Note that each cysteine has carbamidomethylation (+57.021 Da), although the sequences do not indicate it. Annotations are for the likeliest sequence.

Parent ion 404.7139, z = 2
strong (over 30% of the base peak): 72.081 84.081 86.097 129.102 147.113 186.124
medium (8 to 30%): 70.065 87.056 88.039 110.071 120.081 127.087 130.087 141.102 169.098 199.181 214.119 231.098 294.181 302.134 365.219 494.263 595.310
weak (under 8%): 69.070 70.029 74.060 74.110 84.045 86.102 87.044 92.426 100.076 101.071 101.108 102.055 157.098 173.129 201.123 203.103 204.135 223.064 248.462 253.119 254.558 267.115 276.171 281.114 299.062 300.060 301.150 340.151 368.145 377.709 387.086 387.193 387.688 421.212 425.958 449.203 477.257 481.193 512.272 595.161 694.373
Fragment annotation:
y1: 147.113
y2: 294.181
y3: 365.219
y4: 494.263
y5: 595.310
y6: 694.373
b2: 214.119
y1-H2O: 129.102
y1-NH3: 130.087
y2-H2O: 276.171
a1: 87.056
a2: 186.124
int VT-CO: 173.129
int VT: 201.123
int TE-CO: 203.103
int TE: 231.098
int TEA: 302.134
int TEAF: 449.203
imm(V): 72.081
imm(T): 74.060
imm(E-H2O): 84.045
imm(K-NH3): 84.081
imm(K): 101.108
imm(E): 102.055
imm(F): 120.081
Plausible peptides:
- NVTEAFK, near certain
Mods: none
Calculated mass: 807.4127 Da
Matched intensity: 63%
Cleavages seen: 6 of 6
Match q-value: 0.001
Order not fixed by the main ion series: none

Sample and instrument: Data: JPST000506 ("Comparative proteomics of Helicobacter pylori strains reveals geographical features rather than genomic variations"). Sample conditions: organism: Helicobacter pylori. The enzyme used for digestion was trypsin.